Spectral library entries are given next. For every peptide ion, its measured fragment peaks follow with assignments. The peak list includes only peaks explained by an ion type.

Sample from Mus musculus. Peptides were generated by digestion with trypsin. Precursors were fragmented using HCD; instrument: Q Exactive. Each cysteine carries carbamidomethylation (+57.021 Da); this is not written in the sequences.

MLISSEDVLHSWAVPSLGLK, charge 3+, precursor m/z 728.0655
199.181;17 (internal LI-CO)
201.123;5 (internal IS)
217.137;100 (a2)
227.176;10 (internal LI)
245.132;55 (b2)
251.149;3 (internal LH)
317.219;9 (y3)
355.198;5 (internal AVPS)
358.214;3 (b3)
419.141;5 (internal SSED)
430.302;4 (y4)
588.828;3 (y11-H2O++)
597.832;6 (y11++)
598.337;6 (y11++ M+1)
614.389;40 (y6)
713.455;7 (y7)
761.417;3 (y14++)
784.495;10 (y8)
825.946;3 (y15++)
869.457;8 (y16++)
903.971;4 (y17-H2O++)
912.979;28 (y17++)
913.480;40 (y17++ M+1)
961.009;3 (y18-NH3++)
969.518;31 (y18++)
1026.067;4 (y19++)
1057.595;19 (y10)
1194.673;12 (y11)
1307.741;7 (y12)
Reliability: confident

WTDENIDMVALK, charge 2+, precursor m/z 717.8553
102.055;12 (Imm-E)
129.103;23 (y1-H2O)
130.086;12 (y1-NH3)
147.113;25 (y1)
159.092;100 (Imm-W)
260.139;13 (a2)
260.197;11 (y2)
288.135;13 (b2)
331.235;21 (y3)
561.346;10 (y5)
676.372;28 (y6)
789.461;13 (y7)
903.496;11 (y8)
1147.568;35 (y10)
1248.620;22 (y11)
Reliability: confident

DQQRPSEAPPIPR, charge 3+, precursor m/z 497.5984
175.119;100 (y1)
244.094;27 (b2)
255.147;29 (y2-NH3)
290.185;72 (y5++)
385.255;73 (y3)
482.311;93 (y4)
579.363;64 (y5)
624.354;28 (y11++)
841.374;35 (b7)
912.418;24 (b8)
Reliability: confident

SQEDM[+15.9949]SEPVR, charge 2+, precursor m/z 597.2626
84.045;26 (Imm-E-H2O)
88.040;14 (Imm-D)
101.072;46 (Imm-Q)
102.055;25 (Imm-E)
112.087;27 (Imm-R-NH3)
158.093;14 (y1-NH3)
175.119;100 (y1)
199.070;12 (b2-NH3)
216.098;80 (b2)
371.240;30 (y3)
587.307;27 (y5)
734.358;16 (y6)
785.380;16 (y7-CH4SO)
849.385;12 (y7)
978.425;30 (y8)
Reliability: confident